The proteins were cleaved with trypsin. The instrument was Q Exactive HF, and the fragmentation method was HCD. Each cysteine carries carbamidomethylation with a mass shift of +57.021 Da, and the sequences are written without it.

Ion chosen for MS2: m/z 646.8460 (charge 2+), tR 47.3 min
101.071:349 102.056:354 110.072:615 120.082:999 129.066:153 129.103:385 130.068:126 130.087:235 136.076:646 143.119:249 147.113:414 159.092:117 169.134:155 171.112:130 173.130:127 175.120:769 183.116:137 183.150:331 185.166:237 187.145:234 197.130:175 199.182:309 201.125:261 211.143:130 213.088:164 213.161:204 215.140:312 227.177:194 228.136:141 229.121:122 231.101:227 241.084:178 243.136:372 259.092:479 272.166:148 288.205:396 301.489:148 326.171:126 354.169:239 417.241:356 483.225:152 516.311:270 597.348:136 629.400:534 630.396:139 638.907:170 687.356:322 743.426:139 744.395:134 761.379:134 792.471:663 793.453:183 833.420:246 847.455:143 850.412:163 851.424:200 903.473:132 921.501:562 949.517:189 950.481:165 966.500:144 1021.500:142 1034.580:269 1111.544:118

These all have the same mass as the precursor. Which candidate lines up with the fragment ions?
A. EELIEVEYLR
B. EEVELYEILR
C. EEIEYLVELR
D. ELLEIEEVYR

C - EEIEYLVELR. b and y ions matched to peaks: 5 for A, 4 for B, 9 for C and 2 for D.

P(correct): 99%
Labelled peaks: 102.056 a1; 136.076 imm Y; 175.120 y1; 231.101 a2; 241.084 b2-H2O; 259.092 b2; 288.205 y2; 354.169 b3-H2O; 417.241 y3; 516.311 y4; 629.400 y5; 792.471 y6; 921.501 y7; 1034.580 y8